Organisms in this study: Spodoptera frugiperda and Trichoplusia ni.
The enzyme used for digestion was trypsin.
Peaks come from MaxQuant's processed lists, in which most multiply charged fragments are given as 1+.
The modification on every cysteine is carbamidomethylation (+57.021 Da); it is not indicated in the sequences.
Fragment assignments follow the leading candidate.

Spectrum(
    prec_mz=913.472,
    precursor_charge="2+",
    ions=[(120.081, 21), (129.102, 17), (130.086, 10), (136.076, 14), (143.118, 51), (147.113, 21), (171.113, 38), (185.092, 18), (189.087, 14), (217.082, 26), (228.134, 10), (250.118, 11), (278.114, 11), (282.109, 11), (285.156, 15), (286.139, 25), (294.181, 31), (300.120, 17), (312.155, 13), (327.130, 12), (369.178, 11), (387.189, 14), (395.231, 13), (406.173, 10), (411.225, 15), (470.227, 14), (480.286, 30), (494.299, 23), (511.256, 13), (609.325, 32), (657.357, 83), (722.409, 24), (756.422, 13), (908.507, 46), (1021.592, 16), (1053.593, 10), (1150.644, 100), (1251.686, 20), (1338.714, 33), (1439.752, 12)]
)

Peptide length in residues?
Number of residues: 17.

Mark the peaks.
147.113 [y1 +K], 294.181 [y2 +F], 480.286 [y4 +SV], 609.325 [y5 +E], 722.409 [y6 +I], 908.507 [y8 +SV], 1021.592 [y9 +I], 1150.644 [y10 +E], 1251.686 [y11 +T], 1338.714 [y12 +S], 1439.752 [y13 +T], 171.113 [b2 +GL], 286.139 [b3 +D], 387.189 [b4 +T], 129.102 [y1-H2O], 130.086 [y1-NH3], 369.178 [b4-H2O], 470.227 [b5-H2O], 143.118 [a2], 189.087 [internal TS], 217.082 [internal DT], 120.081 [Imm-F]

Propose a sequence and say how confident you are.
GLDTTSTEISVIESVFK, almost certain